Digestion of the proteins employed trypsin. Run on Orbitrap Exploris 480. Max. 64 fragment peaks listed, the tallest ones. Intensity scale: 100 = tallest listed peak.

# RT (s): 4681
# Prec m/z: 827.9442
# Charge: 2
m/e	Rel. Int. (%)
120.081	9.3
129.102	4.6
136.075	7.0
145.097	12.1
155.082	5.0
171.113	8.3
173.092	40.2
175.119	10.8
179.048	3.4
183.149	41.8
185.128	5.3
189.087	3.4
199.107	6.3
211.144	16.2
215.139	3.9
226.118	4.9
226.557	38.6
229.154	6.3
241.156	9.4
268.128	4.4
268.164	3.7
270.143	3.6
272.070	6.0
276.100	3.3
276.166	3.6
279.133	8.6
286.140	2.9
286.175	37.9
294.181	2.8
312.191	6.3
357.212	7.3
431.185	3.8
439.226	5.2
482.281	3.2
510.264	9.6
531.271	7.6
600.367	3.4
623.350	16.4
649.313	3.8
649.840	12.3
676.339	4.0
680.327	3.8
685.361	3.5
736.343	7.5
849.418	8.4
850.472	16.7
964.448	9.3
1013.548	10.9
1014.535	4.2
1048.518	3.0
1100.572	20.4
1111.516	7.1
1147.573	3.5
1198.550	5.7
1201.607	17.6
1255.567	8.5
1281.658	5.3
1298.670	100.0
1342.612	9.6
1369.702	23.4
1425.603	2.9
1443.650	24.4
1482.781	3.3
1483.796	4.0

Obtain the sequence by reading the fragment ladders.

Charge 2+ and m/z 827.9442 put the neutral mass of the precursor at 1653.874 Da.

y ladder (C-terminus first), start = water + proton (19.018):
y1 175.119: +156.101 = R
y2 276.166: +101.047 = T
y3 439.226: +163.060 = Y
y4 510.264: +71.038 = A
y5 623.350: +113.086 = L/I
y7 850.472: +227.122 = perhaps A + R, or L/I + N, or Q + V (order unknown)
y8 1013.548: +163.076 = Y
y9 1100.572: +87.024 = S
y10 1201.607: +101.035 = T
y11 1298.670: +97.063 = P
y12 1369.702: +71.032 = A
y13 1482.781: +113.079 = L/I
From the final y ion to the whole peptide (MH+): 172.10 = perhaps A + T (order unknown)

b series, N-terminal residue first, counted from a proton (1.007):
b2 173.092: +172.085 = perhaps A + T (order unknown)
b3 286.175: +113.083 = L/I
b4 357.212: +71.037 = A

Putting the steps together: <gap 172.085>LAPTSY<gap 227.122>LAYTR. This is not a full sequence. I and L are not distinguished.

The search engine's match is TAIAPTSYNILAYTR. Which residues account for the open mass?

172.085 Da is TA, whose residues add up to 172.085.
227.122 Da is NI, whose residues add up to 227.127.
The whole peptide comes to 1653.873 Da, against 1653.874 measured.

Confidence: 0.99
Fragment matches:
1298.67 y(11)
173.09 b(2)
286.18 b(3)
1369.70 y(12)
1100.57 y(9)
1201.61 y(10)
850.47 y(7)
623.35 y(5)
649.84 y(11)²⁺
145.10 a(2)
1013.55 y(8)
175.12 y(1)
510.26 y(4)
171.11 internal-PT-CO
357.21 b(4)
136.08 Y immonium
199.11 internal-PT
185.13 internal-AI
1281.66 y(11)-NH3
439.23 y(3)
155.08 b(2)-H2O
268.13 internal-PTS-H2O
1014.54 b(10)-H2O
1483.80 y(13) iso1
268.16 b(3)-H2O
270.14 internal-APT
276.17 y(2)
685.36 y(12)²⁺
189.09 internal-TS
1482.78 y(13)
286.14 internal-PTS